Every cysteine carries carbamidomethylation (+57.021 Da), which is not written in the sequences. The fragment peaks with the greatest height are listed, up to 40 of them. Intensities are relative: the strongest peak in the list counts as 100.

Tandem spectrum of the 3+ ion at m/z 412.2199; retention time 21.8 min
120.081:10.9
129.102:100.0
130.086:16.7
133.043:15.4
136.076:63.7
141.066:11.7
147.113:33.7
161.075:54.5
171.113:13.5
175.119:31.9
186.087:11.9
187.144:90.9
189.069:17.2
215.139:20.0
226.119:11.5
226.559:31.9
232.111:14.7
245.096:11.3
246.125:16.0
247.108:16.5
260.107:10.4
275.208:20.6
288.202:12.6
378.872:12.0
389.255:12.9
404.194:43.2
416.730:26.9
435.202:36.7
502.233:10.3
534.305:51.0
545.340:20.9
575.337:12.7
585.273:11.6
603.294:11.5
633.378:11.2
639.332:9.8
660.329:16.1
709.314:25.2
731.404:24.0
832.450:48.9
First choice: GMTLTGEGVNKK [confident, 99%]
Formula: C51H91N15O18S | Calculated mass: 1233.6387 Da | Precursor error: -0.7 ppm | Cleavages seen: 7 of 11 | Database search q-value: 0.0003 | Organism: Fervidobacterium changbaicum | Neutral mass: 1233.638 Da | Order not fixed by the main ion series: G1-M2, T3-L4, G6-E7, G8-V9
Annotated peaks: {"129.102": "y1-H2O", "161.075": "a2", "832.450": "y8", "147.113": "y1", "416.730": "y8^2+", "731.404": "y7", "545.340": "y5", "275.208": "y2", "189.069": "b2", "130.086": "y1-NH3", "389.255": "y3"}

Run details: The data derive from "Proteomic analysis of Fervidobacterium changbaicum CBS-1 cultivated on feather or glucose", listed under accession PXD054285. The analysed material came from Fervidobacterium changbaicum. Experimental condition: strain: CBS-1; genome: CP026721. Digestion of the proteins employed trypsin. The measurements were made on Orbitrap Exploris 480.